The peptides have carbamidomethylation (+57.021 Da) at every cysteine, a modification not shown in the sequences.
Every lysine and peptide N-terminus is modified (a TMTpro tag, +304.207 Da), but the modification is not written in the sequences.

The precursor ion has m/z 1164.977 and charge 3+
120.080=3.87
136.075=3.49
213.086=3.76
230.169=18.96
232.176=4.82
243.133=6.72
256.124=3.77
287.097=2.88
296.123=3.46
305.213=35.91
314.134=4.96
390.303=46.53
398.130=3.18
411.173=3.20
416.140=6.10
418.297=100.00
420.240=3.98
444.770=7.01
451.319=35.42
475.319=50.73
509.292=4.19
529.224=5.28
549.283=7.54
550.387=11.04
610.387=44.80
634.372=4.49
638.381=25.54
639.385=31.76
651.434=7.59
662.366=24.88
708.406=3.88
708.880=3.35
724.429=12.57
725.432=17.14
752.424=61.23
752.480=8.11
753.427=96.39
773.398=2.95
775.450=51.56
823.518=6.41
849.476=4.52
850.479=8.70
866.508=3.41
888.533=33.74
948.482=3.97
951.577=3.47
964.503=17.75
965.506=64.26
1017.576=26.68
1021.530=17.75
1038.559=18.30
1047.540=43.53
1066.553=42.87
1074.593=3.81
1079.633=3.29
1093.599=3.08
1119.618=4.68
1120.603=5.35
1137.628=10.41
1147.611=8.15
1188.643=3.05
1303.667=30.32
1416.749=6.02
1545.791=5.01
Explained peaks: 775.45: b4 | 305.21: cleaved tag | 451.32: y1 | 888.53: b5 | 1303.67: b9 | 1017.58: b6 | 662.37: b3 | 550.39: y2 | 752.48: y4 | 651.43: y3 | 549.28: b2 | 823.52: y5 | 416.14: internal-EGND | 1416.75: b10 | 1545.79: b11 | 634.37: a3 | 420.24: b1 | 1074.59: b7 | 951.58: y6 | 1079.63: y7 | 1188.64: b8 | 287.10: internal-GND
Candidate peptides:
* DELILEGNDIELVSNSAALIQQATTVK	0.99
Mods: only the fixed ones
Formula: C140[13C]14H260N34[15N]4O52
Calculated monoisotopic mass: 3491.9220 Da
Bond coverage: 18 of 26
Observed mass: 3491.909 Da
Order not fixed by the main ion series: L12-I20

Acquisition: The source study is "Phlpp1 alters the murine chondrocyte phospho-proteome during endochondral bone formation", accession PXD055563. The sample was prepared from Mus musculus. Recorded for this sample: material: chondrocytes; extract: total protein (unenriched); fraction: 11. For digestion, trypsin was used. Instrument for these spectra: Orbitrap Fusion Lumos.